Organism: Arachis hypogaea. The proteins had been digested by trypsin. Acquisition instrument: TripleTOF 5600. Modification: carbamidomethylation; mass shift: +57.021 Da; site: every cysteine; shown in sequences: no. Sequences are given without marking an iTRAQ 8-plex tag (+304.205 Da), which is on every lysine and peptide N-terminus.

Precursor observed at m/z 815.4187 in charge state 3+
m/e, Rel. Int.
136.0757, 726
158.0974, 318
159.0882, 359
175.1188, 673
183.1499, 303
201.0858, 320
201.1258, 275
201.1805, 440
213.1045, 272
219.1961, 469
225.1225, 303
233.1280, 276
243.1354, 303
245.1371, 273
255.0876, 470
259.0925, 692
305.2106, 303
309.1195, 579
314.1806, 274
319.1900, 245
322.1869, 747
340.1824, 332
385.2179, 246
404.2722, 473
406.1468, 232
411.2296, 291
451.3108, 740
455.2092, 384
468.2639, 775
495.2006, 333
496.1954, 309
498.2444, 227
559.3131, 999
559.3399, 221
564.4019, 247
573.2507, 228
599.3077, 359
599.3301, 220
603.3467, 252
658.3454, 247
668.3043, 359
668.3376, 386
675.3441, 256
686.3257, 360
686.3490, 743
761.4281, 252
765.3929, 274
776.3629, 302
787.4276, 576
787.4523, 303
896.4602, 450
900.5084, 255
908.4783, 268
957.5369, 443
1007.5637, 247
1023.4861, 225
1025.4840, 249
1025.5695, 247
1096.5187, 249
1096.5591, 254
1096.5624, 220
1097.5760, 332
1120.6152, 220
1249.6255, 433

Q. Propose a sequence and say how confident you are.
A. YMSPIEAVEYGIIDGVIDR, secure

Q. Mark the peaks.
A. y1 (175.1188), y5 (559.3131), y7 (787.4276), y8 (900.5084), y9 (957.5369), y10 (1120.6152), y11 (1249.6255), b2 (599.3077), b3 (686.3490), b7 (1096.5624), y3-H2O (385.2179), y4-NH3^2 (243.1354), b3-H2O (668.3376), b4-H2O (765.3929), a3 (658.3454), Imm-Y (136.0757), tag ion (305.2106)

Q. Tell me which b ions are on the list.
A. b2, b3 and b7.